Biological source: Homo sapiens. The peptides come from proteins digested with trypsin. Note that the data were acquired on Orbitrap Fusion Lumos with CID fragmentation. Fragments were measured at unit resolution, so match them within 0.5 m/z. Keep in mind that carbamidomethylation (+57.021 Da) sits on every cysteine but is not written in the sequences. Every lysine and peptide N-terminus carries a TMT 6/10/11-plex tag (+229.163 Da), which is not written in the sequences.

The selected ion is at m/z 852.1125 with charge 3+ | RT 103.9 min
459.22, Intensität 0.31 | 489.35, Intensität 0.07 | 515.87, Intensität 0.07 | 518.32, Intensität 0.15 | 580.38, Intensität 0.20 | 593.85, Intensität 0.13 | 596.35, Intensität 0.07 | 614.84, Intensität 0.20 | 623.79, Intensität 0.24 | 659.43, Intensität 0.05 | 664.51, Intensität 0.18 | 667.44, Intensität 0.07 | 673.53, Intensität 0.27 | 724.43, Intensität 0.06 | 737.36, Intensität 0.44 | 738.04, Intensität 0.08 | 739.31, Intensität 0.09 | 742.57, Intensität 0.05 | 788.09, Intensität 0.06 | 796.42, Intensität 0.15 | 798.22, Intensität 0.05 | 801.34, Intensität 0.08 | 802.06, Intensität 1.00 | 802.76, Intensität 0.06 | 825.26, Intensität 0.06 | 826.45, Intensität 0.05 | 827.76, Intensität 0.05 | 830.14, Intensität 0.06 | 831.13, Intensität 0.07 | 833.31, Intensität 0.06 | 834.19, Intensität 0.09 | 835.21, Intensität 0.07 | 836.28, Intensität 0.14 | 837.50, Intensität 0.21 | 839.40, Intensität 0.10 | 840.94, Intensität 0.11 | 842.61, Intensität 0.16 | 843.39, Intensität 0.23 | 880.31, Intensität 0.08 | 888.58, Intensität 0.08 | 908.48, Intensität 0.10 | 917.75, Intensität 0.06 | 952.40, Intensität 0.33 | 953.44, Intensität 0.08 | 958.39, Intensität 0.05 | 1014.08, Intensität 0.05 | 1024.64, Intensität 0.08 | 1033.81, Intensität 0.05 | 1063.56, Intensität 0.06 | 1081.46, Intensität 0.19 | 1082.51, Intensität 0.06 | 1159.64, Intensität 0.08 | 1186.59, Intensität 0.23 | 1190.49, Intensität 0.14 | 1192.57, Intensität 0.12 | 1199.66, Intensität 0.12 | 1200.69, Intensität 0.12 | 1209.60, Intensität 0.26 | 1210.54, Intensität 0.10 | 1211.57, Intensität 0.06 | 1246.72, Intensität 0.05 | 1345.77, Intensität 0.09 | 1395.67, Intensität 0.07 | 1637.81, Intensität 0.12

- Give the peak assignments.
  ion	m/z
b10++	802.06
b9++	737.36
y8	952.40
b4++	459.22
b8++	673.53
y10	1209.60
b7++	623.79
b6++	580.38
y9	1081.46
b11-H2O++	842.61
y6	796.42
b17++	1190.49
y7-NH3	836.28
y14	1637.81
y10-NH3	1192.57
b13++	908.48
y10 iso1	1210.54
y5	739.31
b8	1345.77
b6	1159.64
b15-H2O++	1024.64
y8 iso1	953.44
y10-H2O++	596.35
y12	1395.67
b5++	515.87
y3	489.35
y9-H2O	1063.56
y9 iso1	1082.51
b7	1246.72
b15++	1033.81

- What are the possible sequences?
  KSQDLESVQEVGGSYWQR 0.99

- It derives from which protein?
  HEAT repeat-containing protein 1 (HEATR1, Q9H583), residues 1189 to 1206.

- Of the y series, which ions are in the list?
  y3, y5, y6, y8, y9, y10, y12 and y14.